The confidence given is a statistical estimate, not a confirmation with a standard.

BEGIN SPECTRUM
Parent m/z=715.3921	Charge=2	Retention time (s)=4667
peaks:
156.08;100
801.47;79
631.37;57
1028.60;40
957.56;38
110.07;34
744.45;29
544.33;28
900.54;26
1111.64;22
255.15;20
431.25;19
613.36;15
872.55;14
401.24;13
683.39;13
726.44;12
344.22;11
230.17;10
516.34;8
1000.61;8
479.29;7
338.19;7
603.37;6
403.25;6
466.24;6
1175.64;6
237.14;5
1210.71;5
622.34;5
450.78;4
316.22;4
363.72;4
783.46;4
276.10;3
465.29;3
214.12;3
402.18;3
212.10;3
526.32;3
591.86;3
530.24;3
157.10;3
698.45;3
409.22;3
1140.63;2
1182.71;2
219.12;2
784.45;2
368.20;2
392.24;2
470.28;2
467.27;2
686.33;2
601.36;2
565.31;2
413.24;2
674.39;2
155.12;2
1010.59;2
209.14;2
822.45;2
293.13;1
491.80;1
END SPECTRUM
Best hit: (tmt)-NSLSIGVGAM(ox)VH, probability 99%
Elemental formula: C58[13C]4H105N16[15N]O19S | Theoretical neutral mass: 1428.7598 Da | Bonds covered: 11 of 11 | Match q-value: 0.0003 | Neutral mass: 1428.770 Da | Peptide ends: one end was not made by the enzyme
What each peak is: 156.08 [y1], 801.47 [b6], 631.37 [b4], 1028.60 [b9], 957.56 [b8], 110.07 [immonium H], 744.45 [b5], 544.33 [b3], 900.54 [b7], 1111.64 [b10-CH4SO], 255.15 [y2], 431.25 [b2], 613.36 [b4-H2O], 872.55 [a7], 401.24 [SLSI internal], 683.39 [parent-CH4SO 2+], 726.44 [b5-H2O], 344.22 [b1], 230.17 [whole tag], 516.34 [a3], 1000.61 [a9], 338.19 [y3-CH4SO], 603.37 [a4], 403.25 [a2], 466.24 [y5-CH4SO], 1175.64 [b10], 237.14 [y2-H2O], 1210.71 [b11-CH4SO], 622.34 [y7-CH4SO], 316.22 [a1], 783.46 [b6-H2O], 276.10 [GAM(ox) internal], 214.12 [GVG internal], 402.18 [y3], 526.32 [b3-H2O], 530.24 [y5], 157.10 [GV internal], 409.22 [y4-CH4SO], 784.45 [b6-NH3], 686.33 [y7], 565.31 [y6-CH4SO], 413.24 [b2-H2O], 1010.59 [b9-H2O], 822.45 [y9-CH4SO]

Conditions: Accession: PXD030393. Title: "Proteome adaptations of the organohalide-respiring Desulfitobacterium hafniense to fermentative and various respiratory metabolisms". The sample material stems from Desulfitobacterium hafniense DCB-2. Recorded for this sample: strain: DCB-2; material: cells; extract: OFF-Gel peptide fraction; fraction: 10. The sample was digested using trypsin. Fragmentation: HCD; instrument: Orbitrap Fusion Lumos.